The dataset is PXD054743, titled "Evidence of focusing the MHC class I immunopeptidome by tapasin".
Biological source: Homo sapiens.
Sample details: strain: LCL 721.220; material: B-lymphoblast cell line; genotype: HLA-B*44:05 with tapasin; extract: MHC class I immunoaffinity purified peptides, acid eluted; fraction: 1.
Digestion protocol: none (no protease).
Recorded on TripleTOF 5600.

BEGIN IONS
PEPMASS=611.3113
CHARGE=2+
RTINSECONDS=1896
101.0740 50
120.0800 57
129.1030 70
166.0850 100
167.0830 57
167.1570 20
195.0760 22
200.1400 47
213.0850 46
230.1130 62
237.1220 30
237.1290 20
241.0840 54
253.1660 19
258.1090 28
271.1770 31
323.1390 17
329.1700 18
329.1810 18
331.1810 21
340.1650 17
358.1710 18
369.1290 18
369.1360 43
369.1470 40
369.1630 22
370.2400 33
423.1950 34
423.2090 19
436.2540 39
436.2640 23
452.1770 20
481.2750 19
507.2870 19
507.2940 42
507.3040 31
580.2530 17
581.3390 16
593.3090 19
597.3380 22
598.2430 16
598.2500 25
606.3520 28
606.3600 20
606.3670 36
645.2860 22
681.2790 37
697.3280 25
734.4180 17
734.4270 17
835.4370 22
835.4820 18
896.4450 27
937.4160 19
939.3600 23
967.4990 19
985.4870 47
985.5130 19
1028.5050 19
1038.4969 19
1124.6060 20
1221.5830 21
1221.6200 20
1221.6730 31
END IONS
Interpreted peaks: imm. F at 120.0800 | y1 at 166.0850 | y2 at 237.1220 | b2-H2O at 241.0840 | internal AKA at 271.1770 | internal TQV at 329.1810 | internal QTQ at 358.1710 | b3-H2O at 369.1360 | y4 at 436.2540 | y5 at 507.2940 | b5-H2O at 598.2500 | y6 at 606.3600 | b6-H2O at 697.3280 | y7 at 734.4180 | y8 at 835.4820 | b8-H2O at 896.4450 | b9-H2O at 967.4990 | b9 at 985.4870
First choice: EEQTQVAKAAF (near certain)
PTMs: none
Theoretical neutral mass: 1220.6037 Da
Precursor error: +3.5 ppm
Matched intensity: 34%
Bond coverage: 7 of 10
Neutral mass: 1220.608 Da
Order not fixed by the main ion series: E1-Q3, K8-A9